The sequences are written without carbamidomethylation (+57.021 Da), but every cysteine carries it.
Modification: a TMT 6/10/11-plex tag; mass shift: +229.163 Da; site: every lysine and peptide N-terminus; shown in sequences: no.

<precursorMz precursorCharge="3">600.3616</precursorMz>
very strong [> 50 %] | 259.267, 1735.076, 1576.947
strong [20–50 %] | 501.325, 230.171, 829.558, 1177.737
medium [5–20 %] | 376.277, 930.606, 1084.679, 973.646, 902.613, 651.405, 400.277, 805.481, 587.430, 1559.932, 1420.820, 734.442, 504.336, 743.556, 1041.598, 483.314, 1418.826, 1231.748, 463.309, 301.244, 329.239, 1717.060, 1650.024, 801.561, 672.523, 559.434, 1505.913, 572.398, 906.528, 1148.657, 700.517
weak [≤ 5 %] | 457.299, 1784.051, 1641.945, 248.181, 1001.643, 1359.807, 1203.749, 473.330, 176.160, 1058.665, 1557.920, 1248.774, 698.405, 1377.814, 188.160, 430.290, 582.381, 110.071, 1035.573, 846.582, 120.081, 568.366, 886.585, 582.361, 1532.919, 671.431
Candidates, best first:
1. KLETAM(ox)FQK (almost certain)
Modified residues: oxidation on M6
Molecular formula: C73[13C]12H142N15[15N]3O21S
Mass error: -0.1 ppm
Matched intensity: 38%
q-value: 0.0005
Protein match: Putative cysteine ligase BshC (bshC, P55342)
Taxon: Bacillus subtilis
What each peak is:
120.081: immonium F
230.171: intact tag
376.277: y1
501.325: b5++
504.336: y2
559.434: a1
587.430: b1
651.405: y3
672.523: a2
700.517: b2
734.442: y4-CH4SO
801.561: a3
805.481: y5-CH4SO
829.558: b3
902.613: a4
906.528: y6-CH4SO
930.606: b4
973.646: a5
1001.643: b5
1035.573: y7-CH4SO
1084.679: b6-CH4SO
1148.657: y8-CH4SO
1231.748: b7-CH4SO
1359.807: b8-CH4SO

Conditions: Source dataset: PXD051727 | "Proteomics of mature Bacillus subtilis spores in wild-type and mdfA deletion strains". Derived from Bacillus subtilis PY79. Digestion was done with trypsin. Instrument = Orbitrap Fusion.